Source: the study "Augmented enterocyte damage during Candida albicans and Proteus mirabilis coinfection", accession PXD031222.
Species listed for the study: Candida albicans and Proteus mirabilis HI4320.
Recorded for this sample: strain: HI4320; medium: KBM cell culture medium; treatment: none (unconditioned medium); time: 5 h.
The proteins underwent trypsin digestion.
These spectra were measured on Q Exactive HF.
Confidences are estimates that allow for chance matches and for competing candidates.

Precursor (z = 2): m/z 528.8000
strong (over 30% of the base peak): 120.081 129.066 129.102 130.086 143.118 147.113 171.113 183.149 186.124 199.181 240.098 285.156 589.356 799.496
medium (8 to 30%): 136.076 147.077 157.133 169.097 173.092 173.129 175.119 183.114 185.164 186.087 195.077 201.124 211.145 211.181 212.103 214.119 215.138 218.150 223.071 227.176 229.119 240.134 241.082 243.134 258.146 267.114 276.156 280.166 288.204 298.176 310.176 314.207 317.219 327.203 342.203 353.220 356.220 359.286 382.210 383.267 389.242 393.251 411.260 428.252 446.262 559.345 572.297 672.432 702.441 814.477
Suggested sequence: EQPISLLEK
Confidence: 0.99
Formula: C47H81N11O16
Monoisotopic mass: 1055.5863 Da
Precursor mass error: -0.8 ppm
Intensity explained: 20%
Observed mass: 1055.585 Da
Order taken from the database: E1-Q2, S5-L6
Explained peaks:
147.113 → y1
276.156 → y2
389.242 → y3
589.356 → y5
702.441 → y6
799.496 → y7
129.102 → y1-18
130.086 → y1-17
258.146 → y2-18
240.098 → b2-18
241.082 → b2-17
Likely interfering peptide: VANVIIEVAK, charge 2, m/z 528.33; its peaks: b2 171.113, y2 218.150, b3 285.156, y3 317.219, y4 446.262, y5 559.345, y6 672.432